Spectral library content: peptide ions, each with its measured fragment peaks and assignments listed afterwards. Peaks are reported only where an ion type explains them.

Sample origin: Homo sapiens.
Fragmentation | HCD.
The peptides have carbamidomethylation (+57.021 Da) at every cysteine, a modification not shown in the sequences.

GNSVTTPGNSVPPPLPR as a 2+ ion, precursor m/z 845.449
pk 172.071 3 b2
pk 241.091 10 b3-H2O
pk 259.102 5 b3
pk 272.170 5 y2
pk 482.306 4 y4
pk 542.255 10 b6-H2O
pk 543.245 4 b6-NH3
pk 560.263 3 b6
pk 565.819 6 y11²⁺
pk 579.360 3 y5
pk 616.347 3 y12²⁺
pk 676.412 100 y6
pk 775.482 4 y7
pk 862.516 5 y8
pk 1130.629 87 y11
pk 1231.682 13 y12
pk 1332.725 18 y13
Match confidence: 99%